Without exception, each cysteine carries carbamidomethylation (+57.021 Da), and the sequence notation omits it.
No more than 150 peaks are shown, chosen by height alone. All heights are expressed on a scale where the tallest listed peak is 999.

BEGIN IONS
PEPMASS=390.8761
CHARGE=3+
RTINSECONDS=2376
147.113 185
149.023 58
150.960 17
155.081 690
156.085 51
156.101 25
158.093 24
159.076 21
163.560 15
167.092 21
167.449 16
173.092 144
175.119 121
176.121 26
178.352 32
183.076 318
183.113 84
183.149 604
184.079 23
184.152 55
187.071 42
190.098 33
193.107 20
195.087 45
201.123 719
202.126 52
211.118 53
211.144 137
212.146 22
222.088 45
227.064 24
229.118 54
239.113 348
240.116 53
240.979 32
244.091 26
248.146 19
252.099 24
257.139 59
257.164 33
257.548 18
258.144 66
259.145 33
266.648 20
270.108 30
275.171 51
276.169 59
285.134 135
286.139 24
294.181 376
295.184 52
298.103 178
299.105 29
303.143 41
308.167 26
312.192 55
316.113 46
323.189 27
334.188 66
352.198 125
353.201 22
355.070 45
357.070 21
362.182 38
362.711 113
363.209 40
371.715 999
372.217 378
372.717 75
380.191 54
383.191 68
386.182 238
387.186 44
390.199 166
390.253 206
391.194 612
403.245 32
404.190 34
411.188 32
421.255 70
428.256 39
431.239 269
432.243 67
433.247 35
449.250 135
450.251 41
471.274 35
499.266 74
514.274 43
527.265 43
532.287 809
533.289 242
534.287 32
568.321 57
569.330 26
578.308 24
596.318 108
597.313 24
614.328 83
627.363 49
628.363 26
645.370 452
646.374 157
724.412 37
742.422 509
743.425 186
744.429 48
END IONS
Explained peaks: 147.11 (y1 +K), 294.18 (y2 +F), 431.24 (y3 +H), 532.29 (y4 +T), 266.65 (y4++), 645.37 (y5 +I), 323.19 (y5++), 742.42 (y6 +P), 371.72 (y6++), 428.26 (y7++ +L), 316.11 (b3 +EAD), 276.17 (y2-H2O), 514.27 (y4-H2O), 627.36 (y5-H2O), 724.41 (y6-H2O), 362.71 (y6-H2O++), 183.08 (b2-H2O), 298.10 (b3-H2O), 411.19 (b4-H2O), 173.09 (a2), 159.08 (int(AD-CO)), 183.15 (int(LP-CO)), 187.07 (int(AD)), 201.12 (int(DL-CO)), 211.12 (int(TH-CO)), 211.14 (int(LP)), 229.12 (int(DL)), 239.11 (int(TH)), 257.14 (int(HF-CO)), 285.13 (int(HF)), 312.19 (int(PIT)), 334.19 (int(ITH-H2O)), 352.20 (int(ITH)), 386.18 (int(THF)), 449.25 (int(PITH)), 499.27 (int(ITHF)), 596.32 (int(PITHF)), 184.08 (b2-H2O isotope), 184.15 (int(LP-CO) isotope), 202.13 (int(DL-CO) isotope), 212.15 (int(LP) isotope), 240.12 (int(TH) isotope), 286.14 (int(HF) isotope), 295.18 (y2 isotope), 299.11 (b3-H2O isotope), 353.20 (int(ITH) isotope), 372.22 (y6++ isotope), 372.72 (y6++ 2nd isotope), 387.19 (int(THF) isotope), 432.24 (y3 isotope), 433.25 (y3 2nd isotope), 450.25 (int(PITH) isotope), 533.29 (y4 isotope), 628.36 (y5-H2O isotope), 646.37 (y5 isotope), 743.43 (y6 isotope), 744.43 (y6 2nd isotope)
Best hit: EADLPITHFK (0.99)
PTMs: none
Chemical formula: C54H83N13O16
Monoisotopic mass: 1169.6081 Da
Precursor error: -1.4 ppm
Bond coverage: 7 of 9
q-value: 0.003
Precursor neutral mass: 1169.606 Da
Residues whose order the peaks leave open: E1-D3

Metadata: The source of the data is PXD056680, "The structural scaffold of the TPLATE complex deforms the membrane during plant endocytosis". The sample was taken from Arabidopsis thaliana. Digestion protease: trypsin.